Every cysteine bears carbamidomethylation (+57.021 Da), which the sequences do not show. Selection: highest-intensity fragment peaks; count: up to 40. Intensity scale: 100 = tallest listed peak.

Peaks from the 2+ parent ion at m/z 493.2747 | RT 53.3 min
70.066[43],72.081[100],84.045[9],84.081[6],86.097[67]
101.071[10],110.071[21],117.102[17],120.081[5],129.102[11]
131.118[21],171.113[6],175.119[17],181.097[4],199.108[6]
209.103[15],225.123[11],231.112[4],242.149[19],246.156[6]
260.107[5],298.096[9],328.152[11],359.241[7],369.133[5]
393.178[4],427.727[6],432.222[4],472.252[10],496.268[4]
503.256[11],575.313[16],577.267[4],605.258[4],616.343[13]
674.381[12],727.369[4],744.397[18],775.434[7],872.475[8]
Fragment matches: 84.05 (immonium E-H2O); 86.10 (immonium L/I); 101.07 (immonium Q); 175.12 (y1); 225.12 (b2-NH3); 242.15 (b2); 427.73 (y7-H2O^2); 432.22 (y3); 503.26 (y4); 616.34 (y5); 727.37 (y6-NH3); 744.40 (y6)
Suggested sequence: LQQLAQER 99%
Modifications: none | Chemical formula: C41H72N14O14 | Monoisotopic mass: 984.5352 Da | Mass error: -0.4 ppm | Intensity explained: 34% | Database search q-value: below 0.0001 | Source protein: UDP-N-acetylglucosamine diphosphorylase (TRIADDRAFT_20208, B3RKP9) | Precursor neutral mass: 984.535 Da | Stretches of unproven order: L1-Q2, Q6-E7

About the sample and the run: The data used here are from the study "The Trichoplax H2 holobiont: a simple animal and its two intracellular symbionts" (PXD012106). Source species: Trichoplax sp. H2. Experimental condition: material: whole animals. The proteins underwent trypsin digestion. MS instrument: Q Exactive | fragmentation: HCD.